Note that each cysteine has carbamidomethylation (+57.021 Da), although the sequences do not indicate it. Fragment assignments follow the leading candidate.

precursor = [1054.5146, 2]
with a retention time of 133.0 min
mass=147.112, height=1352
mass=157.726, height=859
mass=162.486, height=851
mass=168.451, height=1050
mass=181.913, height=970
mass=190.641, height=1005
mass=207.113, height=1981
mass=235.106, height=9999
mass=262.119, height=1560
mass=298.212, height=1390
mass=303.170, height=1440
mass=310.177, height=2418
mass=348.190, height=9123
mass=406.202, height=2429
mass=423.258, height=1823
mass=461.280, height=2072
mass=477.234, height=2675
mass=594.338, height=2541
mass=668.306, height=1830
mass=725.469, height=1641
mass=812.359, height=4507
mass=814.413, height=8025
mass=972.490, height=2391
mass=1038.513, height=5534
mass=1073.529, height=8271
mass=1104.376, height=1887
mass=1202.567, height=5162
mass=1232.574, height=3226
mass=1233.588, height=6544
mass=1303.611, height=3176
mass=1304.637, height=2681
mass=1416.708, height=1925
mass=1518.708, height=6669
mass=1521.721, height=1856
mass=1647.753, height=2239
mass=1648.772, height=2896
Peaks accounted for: y1+ at 147.112; a2+ at 207.113; b2+ at 235.106; int. AII at 298.212; y2+ at 310.177; b3+ at 348.190; y3+ at 423.258; b4+ at 461.280; int. PYMLY at 668.306; y6+ at 814.413; y8+ at 972.490; y9+ at 1073.529; y10+ at 1202.567; y11+ at 1303.611; y13+ at 1518.708; y14+ at 1647.753
Assignment: YAIIESQTETGTPYMLYK
Posterior probability: 0.99
Mods: none | Precursor mass error: -1.8 ppm | Backbone bonds with an ion: 12 of 17 | Protein: Ribonucleoside-diphosphate reductase large subunit (RRM1, P23921) | Residues: 391-408 | Organism: Homo sapiens | Observed mass: 2107.015 Da

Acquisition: Species: Homo sapiens. Sample details: strain: K562; treatment: none (nuclear proteome); extract: nuclear extract, FASP digest; method: label-free, SAX fractionation; fraction: SAX pH 5. MS2 fragmentation method: HCD.